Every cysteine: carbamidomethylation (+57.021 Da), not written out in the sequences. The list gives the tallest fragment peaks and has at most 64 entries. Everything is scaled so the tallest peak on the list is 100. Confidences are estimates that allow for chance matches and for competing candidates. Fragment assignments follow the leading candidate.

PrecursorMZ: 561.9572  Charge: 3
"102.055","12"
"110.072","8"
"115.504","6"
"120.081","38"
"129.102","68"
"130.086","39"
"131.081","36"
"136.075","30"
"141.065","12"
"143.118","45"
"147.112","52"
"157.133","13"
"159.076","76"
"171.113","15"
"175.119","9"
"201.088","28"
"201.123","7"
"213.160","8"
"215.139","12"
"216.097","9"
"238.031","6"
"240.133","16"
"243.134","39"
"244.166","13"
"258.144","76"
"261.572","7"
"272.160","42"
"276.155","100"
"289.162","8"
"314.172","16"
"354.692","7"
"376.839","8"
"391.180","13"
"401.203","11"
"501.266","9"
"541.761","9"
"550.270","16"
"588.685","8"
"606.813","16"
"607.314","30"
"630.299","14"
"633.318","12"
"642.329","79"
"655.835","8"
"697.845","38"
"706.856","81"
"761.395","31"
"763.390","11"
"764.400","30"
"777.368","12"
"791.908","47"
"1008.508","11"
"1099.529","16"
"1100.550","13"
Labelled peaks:
m/z 147.11: y1
m/z 276.16: y2
m/z 391.18: y3
m/z 633.32: y5
m/z 761.40: y6
m/z 1099.53: y9
m/z 550.27: y9(2+)
m/z 606.81: y10(2+)
m/z 642.33: y11(2+)
m/z 706.86: y12(2+)
m/z 763.39: y13(2+)
m/z 791.91: y14(2+)
m/z 159.08: b2
m/z 272.16: b3
m/z 401.20: b4
m/z 129.10: y1-H2O
m/z 130.09: y1-NH3
m/z 258.14: y2-H2O
m/z 541.76: y9-NH3(2+)
m/z 697.85: y12-H2O(2+)
m/z 141.07: b2-H2O
m/z 131.08: a2
m/z 244.17: a3
m/z 143.12: GL-CO internal
m/z 171.11: GL internal
m/z 201.09: EA internal
m/z 201.12: IS internal
m/z 215.14: LE-CO internal
m/z 243.13: LE internal
m/z 314.17: LEA internal
m/z 102.06: imm(E)
m/z 110.07: imm(H)
Best hit: TGLEAISNHKEIDEK, near certain, 99%
Precursor mass error: +1.3 ppm; Share of listed intensity explained: 78%; Cleavages seen: 11 of 14; Stretches of unproven order: S7-H9, E11-I12

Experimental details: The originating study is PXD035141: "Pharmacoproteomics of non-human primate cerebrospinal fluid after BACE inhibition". Organism: Macaca mulatta. Pharmacoproteomics of rhesus macaque cerebrospinal fluid after a single oral dose of the BACE inhibitor MBI-4 or vehicle, to find in vivo BACE1 substrates. CSF was sampled before dosing and at 12 and 24 h after dosing, with three animals per dose level. Sample details: material: cerebrospinal fluid. The protein sample was treated with trypsin for digestion. The measurements used Q Exactive as the mass spectrometer and HCD for fragmentation.